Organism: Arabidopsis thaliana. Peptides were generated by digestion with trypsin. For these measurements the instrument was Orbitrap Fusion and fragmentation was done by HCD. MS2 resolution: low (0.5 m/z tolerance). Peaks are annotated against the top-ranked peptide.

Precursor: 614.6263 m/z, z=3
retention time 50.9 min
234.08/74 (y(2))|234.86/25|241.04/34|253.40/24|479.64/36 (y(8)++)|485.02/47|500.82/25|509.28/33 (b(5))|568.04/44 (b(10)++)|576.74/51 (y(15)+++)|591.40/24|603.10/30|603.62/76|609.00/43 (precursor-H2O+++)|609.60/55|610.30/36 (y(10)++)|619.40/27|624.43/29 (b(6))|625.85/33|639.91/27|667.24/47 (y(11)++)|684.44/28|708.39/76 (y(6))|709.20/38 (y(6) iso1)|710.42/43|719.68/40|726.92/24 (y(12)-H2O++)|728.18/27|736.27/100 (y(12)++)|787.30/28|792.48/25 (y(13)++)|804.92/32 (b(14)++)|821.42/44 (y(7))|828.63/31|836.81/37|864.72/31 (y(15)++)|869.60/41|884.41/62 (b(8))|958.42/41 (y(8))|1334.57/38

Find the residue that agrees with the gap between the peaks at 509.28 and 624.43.
Between the peaks lies a gap of 115.15, matching aspartate (D), for which the residue mass is 115.03.

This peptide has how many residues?
It contains 16 residues.

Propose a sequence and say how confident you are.
NGSLHDFLHLSEEESK (confidence 99%)

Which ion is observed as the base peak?
Ion: y(12)++. m/z: 736.27. Corresponds to the last 12 residues (HDFLHLSEEESK), charge 2+.